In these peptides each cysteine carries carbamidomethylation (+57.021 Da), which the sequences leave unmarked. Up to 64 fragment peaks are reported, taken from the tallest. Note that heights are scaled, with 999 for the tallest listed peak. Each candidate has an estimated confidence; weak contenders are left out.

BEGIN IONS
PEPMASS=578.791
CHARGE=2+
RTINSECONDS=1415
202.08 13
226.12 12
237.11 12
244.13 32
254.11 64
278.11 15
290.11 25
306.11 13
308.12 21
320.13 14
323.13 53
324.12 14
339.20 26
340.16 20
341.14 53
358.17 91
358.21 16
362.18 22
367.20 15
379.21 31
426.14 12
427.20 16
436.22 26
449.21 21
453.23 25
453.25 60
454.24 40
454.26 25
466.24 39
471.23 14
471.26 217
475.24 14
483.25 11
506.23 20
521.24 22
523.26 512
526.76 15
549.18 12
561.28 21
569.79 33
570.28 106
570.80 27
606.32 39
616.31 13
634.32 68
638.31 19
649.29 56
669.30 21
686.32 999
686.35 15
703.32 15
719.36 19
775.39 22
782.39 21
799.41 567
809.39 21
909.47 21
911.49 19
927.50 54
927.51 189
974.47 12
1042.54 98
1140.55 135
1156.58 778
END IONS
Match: NDKLYGSFGR, probability 99%
Modified residues: none | Chemical formula: C51H77N15O16 | Calculated monoisotopic mass: 1155.5673 Da | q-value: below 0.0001 | Order not fixed by the main ion series: F8-R10
Peak assignments: 379.21 [y3] | 466.24 [y4] | 523.26 [y5] | 686.32 [y6] | 799.41 [y7] | 927.50 [y8] | 1042.54 [y9] | 358.17 [b3] | 471.26 [b4] | 634.32 [b5] | 362.18 [y3-17] | 449.21 [y4-17] | 506.23 [y5-17] | 669.30 [y6-17] | 782.39 [y7-17] | 340.16 [b3-18] | 341.14 [b3-17] | 453.25 [b4-18] | 616.31 [b5-18] | 202.08 [a2] | 606.32 [a5] | 569.79 [prec-18^2] | 570.28 [prec-17^2] | 1156.58 [prec] | 244.13 [internal-DK] | 290.11 [internal-YGS-18] | 308.12 [internal-YGS]

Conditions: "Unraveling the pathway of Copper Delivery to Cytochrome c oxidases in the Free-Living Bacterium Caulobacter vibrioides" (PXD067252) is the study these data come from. Source organism: Caulobacter vibrioides NA1000. Sample conditions: strain: NA1000; material: whole cells. The digesting enzyme was trypsin. Spectra were acquired on timsTOF Pro.